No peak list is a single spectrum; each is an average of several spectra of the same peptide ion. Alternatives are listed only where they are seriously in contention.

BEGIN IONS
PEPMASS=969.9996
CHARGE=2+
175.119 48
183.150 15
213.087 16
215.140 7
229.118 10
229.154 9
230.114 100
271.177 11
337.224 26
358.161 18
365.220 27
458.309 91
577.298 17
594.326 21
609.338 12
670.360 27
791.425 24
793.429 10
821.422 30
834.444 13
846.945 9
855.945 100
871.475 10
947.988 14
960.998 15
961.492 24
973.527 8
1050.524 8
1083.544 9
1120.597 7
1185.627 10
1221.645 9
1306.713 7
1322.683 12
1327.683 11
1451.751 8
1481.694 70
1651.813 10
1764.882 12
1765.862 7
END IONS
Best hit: IDELETTFRFNDAVIR
Confidence in the match: 0.90
Monoisotopic mass: 1937.9847 Da
Backbone bonds with an ion: 6 of 15
Taxon: Escherichia coli
Order not fixed by the main ion series: I1-D2, L4-E5, T6-R9, F10-D12, A13-I15
Peak assignments:
y1+	175.119
b2+	229.118
y2-NH3+	271.177
b3+	358.161
y4+	458.309
y11++	670.360
y13++	791.425
y7+	834.444
y14-H2O++	846.945
y14++	855.945
parent-H2O++	960.998
parent-NH3++	961.492
y8-NH3+	973.527
y9-NH3+	1120.597
y10-NH3+	1221.645
y11-NH3+	1322.683
b12+	1481.694
b15+	1764.882
b15+ iso1	1765.862

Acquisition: The sample material stems from Escherichia coli. Dissociation method: HCD.